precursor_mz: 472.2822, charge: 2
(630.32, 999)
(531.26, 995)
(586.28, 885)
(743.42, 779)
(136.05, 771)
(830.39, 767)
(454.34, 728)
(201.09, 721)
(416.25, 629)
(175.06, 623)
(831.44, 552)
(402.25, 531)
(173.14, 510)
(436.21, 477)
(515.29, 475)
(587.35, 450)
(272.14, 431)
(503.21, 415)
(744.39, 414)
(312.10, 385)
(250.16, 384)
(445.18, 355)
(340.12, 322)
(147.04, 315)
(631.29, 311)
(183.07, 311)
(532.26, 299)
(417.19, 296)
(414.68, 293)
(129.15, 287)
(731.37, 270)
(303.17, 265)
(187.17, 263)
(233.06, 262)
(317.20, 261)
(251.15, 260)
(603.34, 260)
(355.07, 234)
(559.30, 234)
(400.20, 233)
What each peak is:
175.06  y1
303.17  y2
402.25  y3
531.26  y4
630.32  y5
743.42  y6
830.39  y7
201.09  b2
183.07  b2-H2O
173.14  a2
532.26  y4 M+1
631.29  y5 M+1
744.39  y6 M+1
Match: LSLVEVQR, 99%
Formula: C41H74N12O13 | Theoretical neutral mass: 942.5498 Da | Explained intensity: 41% | Backbone bonds with an ion: 7 of 7 | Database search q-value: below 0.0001 | From protein: Glycosyl transferase, family 3 (Tery_4332, Q10WQ0) | Position in protein: 145-152 | Organism: Trichodesmium erythraeum | Neutral mass: 942.550 Da | Order taken from the database: none

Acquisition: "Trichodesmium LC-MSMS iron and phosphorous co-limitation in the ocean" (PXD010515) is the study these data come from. Sample origin: Trichodesmium erythraeum IMS101. Conditions of this sample: strain: IMS101. The proteins underwent trypsin digestion. Spectrometer: Orbitrap Fusion. Fragment masses are of low resolution, good to about 0.5 m/z.